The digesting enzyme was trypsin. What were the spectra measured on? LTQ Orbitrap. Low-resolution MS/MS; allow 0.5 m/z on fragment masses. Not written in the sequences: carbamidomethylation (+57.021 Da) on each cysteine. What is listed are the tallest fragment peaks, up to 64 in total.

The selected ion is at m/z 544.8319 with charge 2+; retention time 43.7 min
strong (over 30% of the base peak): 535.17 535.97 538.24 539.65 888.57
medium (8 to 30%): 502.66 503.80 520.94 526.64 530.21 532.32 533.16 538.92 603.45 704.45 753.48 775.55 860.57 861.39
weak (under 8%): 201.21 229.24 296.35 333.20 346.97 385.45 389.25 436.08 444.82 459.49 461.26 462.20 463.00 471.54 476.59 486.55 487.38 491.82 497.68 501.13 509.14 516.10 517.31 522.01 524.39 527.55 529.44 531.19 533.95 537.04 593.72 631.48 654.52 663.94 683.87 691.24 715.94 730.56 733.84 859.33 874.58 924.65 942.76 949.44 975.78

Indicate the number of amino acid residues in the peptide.
It contains 10 residues.

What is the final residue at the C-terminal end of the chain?
K, that is, lysine.

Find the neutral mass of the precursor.
Mass (neutral) 1087.649 Da, computed as (m/z − 1.00728) × 2.

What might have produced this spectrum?
LSLATTLLEK [secure, 99%]

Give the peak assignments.
| m/z | ion |
|---|---|
| 201.21 | b2 |
| 296.35 | b3-H2O |
| 385.45 | b4 |
| 389.25 | y3 |
| 444.82 | y8++ |
| 535.97 | precursor-H2O++ |
| 603.45 | y5 |
| 704.45 | y6 |
| 775.55 | y7 |
| 888.57 | y8 |
| 924.65 | b9-H2O |
| 942.76 | b9 |

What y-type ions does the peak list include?
y3, y5, y6, y7 and y8.

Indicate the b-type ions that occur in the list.
b2, b4 and b9.